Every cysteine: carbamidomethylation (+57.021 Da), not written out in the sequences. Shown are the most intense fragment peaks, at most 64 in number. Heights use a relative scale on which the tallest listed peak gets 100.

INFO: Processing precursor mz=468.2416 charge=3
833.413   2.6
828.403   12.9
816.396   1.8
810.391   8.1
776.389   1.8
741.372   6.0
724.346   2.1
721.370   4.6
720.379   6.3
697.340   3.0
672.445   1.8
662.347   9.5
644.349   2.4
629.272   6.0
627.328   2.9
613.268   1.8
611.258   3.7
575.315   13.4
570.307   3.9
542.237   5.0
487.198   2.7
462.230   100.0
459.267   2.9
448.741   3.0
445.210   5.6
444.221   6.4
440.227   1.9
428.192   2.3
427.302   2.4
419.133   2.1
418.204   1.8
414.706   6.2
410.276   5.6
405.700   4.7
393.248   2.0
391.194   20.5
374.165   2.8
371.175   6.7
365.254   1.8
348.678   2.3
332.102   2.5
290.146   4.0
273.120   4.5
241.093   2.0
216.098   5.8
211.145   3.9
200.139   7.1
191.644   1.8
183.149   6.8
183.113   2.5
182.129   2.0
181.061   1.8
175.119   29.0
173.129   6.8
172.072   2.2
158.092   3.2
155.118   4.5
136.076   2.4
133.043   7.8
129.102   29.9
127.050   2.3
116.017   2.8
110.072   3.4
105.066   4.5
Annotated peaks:
- 175.119: y(1)
- 290.146: y(2)
- 391.194: y(3)
- 462.230: y(4)
- 575.315: y(5)
- 662.347: y(6)
- 776.389: y(7)
- 833.413: y(8)
- 200.139: b(2)
- 410.276: b(4)
- 570.307: b(5)
- 627.328: b(6)
- 741.372: b(7)
- 828.403: b(8)
- 414.706: b(8)(2+)
- 158.092: y(1)-17
- 273.120: y(2)-17
- 374.165: y(3)-17
- 444.221: y(4)-18
- 182.129: b(2)-18
- 183.113: b(2)-17
- 393.248: b(4)-17
- 724.346: b(7)-17
- 810.391: b(8)-18
- 405.700: b(8)-18(2+)
- 172.072: internal-GN
- 183.149: internal-PL-28
- 211.145: internal-PL
- 332.102: internal-CGN
- 371.175: internal-PLC
- 419.133: internal-CGNS
- 542.237: internal-PLCGN
- 629.272: internal-PLCGNS
- 133.043: Imm-C(cam)
Top candidate: KAPLCGNSIATDR (0.99)
Mass error: -0.3 ppm; Intensity explained: 72%; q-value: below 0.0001; Species: Frankia alni; Observed mass: 1401.703 Da

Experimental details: The sample originates from Frankia alni ACN14a. Conditions of this sample: strain: ACN14a. The digestion used trypsin. What were the spectra measured on? Q Exactive.